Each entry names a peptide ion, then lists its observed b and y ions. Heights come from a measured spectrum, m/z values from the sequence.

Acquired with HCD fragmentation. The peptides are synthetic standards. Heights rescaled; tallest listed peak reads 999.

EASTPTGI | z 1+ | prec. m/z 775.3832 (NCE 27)
132.102 | 1 [y1]
189.123 | 5 [y2]
201.087 | 16 [b2]
288.119 | 12 [b3]
290.171 | 35 [y3]
387.224 | 999 [y4]
389.167 | 28 [b4]
486.219 | 7 [b5]
488.271 | 80 [y5]
575.304 | 16 [y6]
587.267 | 16 [b6]
644.289 | 13 [b7]
646.341 | 3 [y7]

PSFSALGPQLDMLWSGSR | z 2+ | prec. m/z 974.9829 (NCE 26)
175.119 | 23 [y1]
185.092 | 23 [b2]
262.151 | 19 [y2]
319.172 | 49 [y3]
332.160 | 94 [b3]
406.204 | 162 [y4]
419.193 | 101 [b4]
490.230 | 290 [b5]
592.284 | 175 [y5]
603.314 | 535 [b6]
645.319 | 18 [y11²⁺]
660.335 | 240 [b7]
705.368 | 79 [y6]
730.372 | 25 [y13²⁺]
765.890 | 18 [y14²⁺]
809.406 | 15 [y15²⁺]
836.408 | 130 [y7]
882.941 | 100 [y16²⁺]
885.446 | 51 [b9]
951.435 | 166 [y8]
998.531 | 82 [b10]
1064.519 | 81 [y9]
1113.557 | 61 [b11]
1289.631 | 599 [y11]
1346.652 | 999 [y12]
1357.682 | 44 [b13]
1459.736 | 225 [y13]
1530.773 | 46 [y14]
1543.761 | 21 [b14]
1617.805 | 46 [y15]

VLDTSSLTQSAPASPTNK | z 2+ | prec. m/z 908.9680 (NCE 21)
147.113 | 25 [y1]
213.160 | 36 [b2]
261.156 | 33 [y2]
328.187 | 38 [b3]
362.203 | 9 [y3]
429.234 | 56 [b4]
459.256 | 469 [y4]
516.266 | 51 [b5]
546.288 | 180 [y5]
603.298 | 63 [b6]
617.325 | 43 [y6]
694.854 | 7 [y14²⁺]
714.378 | 999 [y7]
716.383 | 133 [b7]
745.378 | 49 [y15²⁺]
785.415 | 230 [y8]
802.892 | 71 [y16²⁺]
817.430 | 78 [b8]
859.434 | 18 [y17²⁺]
872.447 | 348 [y9]
945.489 | 123 [b9]
1000.506 | 189 [y10]
1032.521 | 109 [b10]
1101.553 | 380 [y11]
1103.558 | 245 [b11]
1200.611 | 9 [b12]
1214.638 | 86 [y12]
1271.648 | 55 [b13]
1301.670 | 115 [y13]
1358.680 | 113 [b14]
1388.702 | 68 [y14]
1489.749 | 23 [y15]
1556.780 | 10 [b16]
1604.776 | 31 [y16]
1670.823 | 12 [b17]

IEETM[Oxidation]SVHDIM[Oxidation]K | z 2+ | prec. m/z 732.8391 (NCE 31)
147.113 | 217 [y1]
243.134 | 999 [b2]
294.148 | 391 [y2]
372.177 | 225 [b3]
407.232 | 221 [y3]
473.224 | 119 [b4]
496.731 | 76 [y8²⁺]
522.259 | 330 [y4]
529.727 | 26 [b9²⁺]
547.254 | 254 [y9²⁺]
611.776 | 334 [y10²⁺]
659.318 | 570 [y5]
676.297 | 348 [y11²⁺]
758.387 | 146 [y6]
806.360 | 34 [b7]
845.419 | 385 [y7]
943.419 | 44 [b8]
992.454 | 197 [y8]
1058.446 | 297 [b9]
1093.502 | 273 [y9]
1171.530 | 143 [b10]
1222.544 | 228 [y10]
1351.587 | 33 [y11]

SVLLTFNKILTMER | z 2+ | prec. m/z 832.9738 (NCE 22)
175.119 | 357 [y1]
300.192 | 655 [b3]
304.162 | 154 [y2]
413.276 | 250 [b4]
435.202 | 132 [y3]
514.324 | 118 [b5]
536.250 | 244 [y4]
626.840 | 360 [y10²⁺]
649.334 | 279 [y5]
683.382 | 535 [y11²⁺]
739.924 | 999 [y12²⁺]
762.418 | 362 [y6]
1004.556 | 374 [y8]
1129.698 | 190 [b10]
1151.624 | 485 [y9]
1252.672 | 589 [y10]
1365.756 | 144 [y11]

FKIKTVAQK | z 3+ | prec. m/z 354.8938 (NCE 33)
138.089 | 4 [y2²⁺]
147.113 | 505 [y1]
173.608 | 7 [y3²⁺]
195.131 | 8 [b3²⁺]
223.142 | 27 [y4²⁺]
259.178 | 12 [b4²⁺]
273.666 | 3 [y5²⁺]
275.171 | 267 [y2]
276.171 | 377 [b2]
309.702 | 74 [b5²⁺]
337.713 | 122 [y6²⁺]
346.208 | 999 [y3]
359.237 | 13 [b6²⁺]
389.255 | 231 [b3]
394.255 | 72 [y7²⁺]
394.755 | 28 [b7²⁺]
445.277 | 378 [y4]
458.303 | 104 [y8²⁺]
517.350 | 40 [b4]
546.325 | 479 [y5]
618.397 | 24 [b5]
674.420 | 319 [y6]
717.466 | 8 [b6]
787.504 | 71 [y7]
788.503 | 40 [b7]

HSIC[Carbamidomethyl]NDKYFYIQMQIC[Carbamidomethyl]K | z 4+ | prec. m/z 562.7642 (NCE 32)
147.113 | 328 [y1]
225.098 | 263 [b2]
307.143 | 792 [y2]
338.182 | 93 [b3]
420.228 | 508 [y3]
428.193 | 51 [b7²⁺]
498.213 | 96 [b4]
509.724 | 429 [b8²⁺]
548.286 | 435 [y4]
583.258 | 627 [b9²⁺]
664.790 | 572 [b10²⁺]
679.327 | 999 [y5]
721.332 | 82 [b11²⁺]
727.283 | 291 [b6]
807.385 | 570 [y6]
855.378 | 158 [b7]
1018.441 | 96 [b8]

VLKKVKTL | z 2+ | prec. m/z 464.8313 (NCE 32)
132.102 | 245 [y1]
213.160 | 244 [b2]
233.150 | 302 [y2]
348.760 | 112 [b6²⁺]
358.755 | 587 [y6²⁺]
361.245 | 278 [y3]
399.284 | 109 [b7²⁺]
415.297 | 490 [y7²⁺]
460.313 | 228 [y4]
469.350 | 116 [b4]
568.418 | 155 [b5]
588.408 | 603 [y5]
716.503 | 999 [y6]
829.587 | 243 [y7]

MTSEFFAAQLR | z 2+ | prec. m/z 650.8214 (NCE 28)
175.119 | 401 [y1]
233.095 | 377 [b2]
288.203 | 121 [y2]
416.262 | 90 [y3]
449.170 | 92 [b4]
487.299 | 302 [y4]
558.336 | 557 [y5]
705.404 | 999 [y6]
852.473 | 605 [y7]
981.515 | 209 [y8]
1068.547 | 562 [y9]
1169.595 | 117 [y10]

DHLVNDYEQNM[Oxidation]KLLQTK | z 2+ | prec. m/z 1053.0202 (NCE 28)
248.160 | 85 [y2]
253.093 | 706 [b2]
366.177 | 999 [b3]
376.219 | 346 [y3]
465.246 | 671 [b4]
489.303 | 310 [y4]
579.289 | 226 [b5]
602.387 | 200 [y5]
694.315 | 458 [b6]
730.482 | 74 [y6]
857.379 | 102 [b7]
870.435 | 202 [y14²⁺]
926.977 | 439 [y15²⁺]
929.444 | 337 [b15²⁺]
979.967 | 190 [b16²⁺]
986.421 | 214 [b8]
991.560 | 108 [y8]
995.507 | 847 [y16²⁺]
1119.619 | 107 [y9]
1411.725 | 119 [y11]
1526.752 | 228 [y12]
1640.795 | 121 [y13]

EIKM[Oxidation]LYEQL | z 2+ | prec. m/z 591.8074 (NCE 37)
132.102 | 415 [y1]
243.134 | 999 [b2]
260.160 | 144 [y2]
371.229 | 85 [b3]
518.264 | 153 [b4]
631.348 | 167 [b5]
665.350 | 16 [y5]
794.412 | 47 [b6]
923.454 | 41 [b7]
940.481 | 30 [y7]